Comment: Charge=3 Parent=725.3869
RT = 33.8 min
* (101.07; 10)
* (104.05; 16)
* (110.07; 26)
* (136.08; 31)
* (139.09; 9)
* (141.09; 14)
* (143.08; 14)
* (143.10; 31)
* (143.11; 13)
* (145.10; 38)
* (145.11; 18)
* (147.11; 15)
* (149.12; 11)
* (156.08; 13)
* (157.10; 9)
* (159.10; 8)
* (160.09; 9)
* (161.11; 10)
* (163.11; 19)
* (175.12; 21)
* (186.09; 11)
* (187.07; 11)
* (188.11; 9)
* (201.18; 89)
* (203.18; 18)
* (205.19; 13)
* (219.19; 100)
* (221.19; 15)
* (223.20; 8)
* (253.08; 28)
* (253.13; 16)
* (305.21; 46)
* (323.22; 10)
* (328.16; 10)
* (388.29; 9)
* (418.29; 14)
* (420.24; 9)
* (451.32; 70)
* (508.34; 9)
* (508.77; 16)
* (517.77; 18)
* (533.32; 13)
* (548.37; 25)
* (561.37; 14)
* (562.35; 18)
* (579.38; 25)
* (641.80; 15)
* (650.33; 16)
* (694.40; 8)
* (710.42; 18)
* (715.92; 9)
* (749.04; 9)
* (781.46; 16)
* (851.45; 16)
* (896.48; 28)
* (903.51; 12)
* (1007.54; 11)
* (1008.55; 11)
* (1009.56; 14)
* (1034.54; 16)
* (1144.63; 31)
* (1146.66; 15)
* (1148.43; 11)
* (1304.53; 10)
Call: K[iTRAQ8plex]QGEESAMLDAMQK[iTRAQ8plex], probability 95%
Elemental formula: C77[13C]14H156N24[15N]2O30S2; Mass error: +2.6 ppm; Bonds covered: 8 of 13; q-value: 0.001; Source protein: C-type lectin domain-containing protein (C7M84_006993, A0A3R7P3L1); Protein positions: 111-124; Taxon: Penaeus vannamei
Annotation: 451.32 y1; 579.38 y2; 710.42 y3; 781.46 y4; 896.48 y5; 1009.56 y6; 561.37 b2; 1034.54 b7; 517.77 b7^2; 562.35 y2-NH3; 508.77 b7-H2O^2; 101.07 immonium Q; 104.05 immonium M; 305.21 cleaved tag

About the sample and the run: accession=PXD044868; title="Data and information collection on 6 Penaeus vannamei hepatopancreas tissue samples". Species sampled: Penaeus vannamei. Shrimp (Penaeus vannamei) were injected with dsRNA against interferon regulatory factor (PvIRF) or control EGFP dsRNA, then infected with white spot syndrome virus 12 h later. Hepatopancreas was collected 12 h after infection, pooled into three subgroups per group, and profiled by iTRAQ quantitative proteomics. Sample conditions: material: hepatopancreas; treatment: white spot syndrome virus infection; time: 12 h post infection. Protease used: trypsin. Analysis was carried out on Q Exactive HF.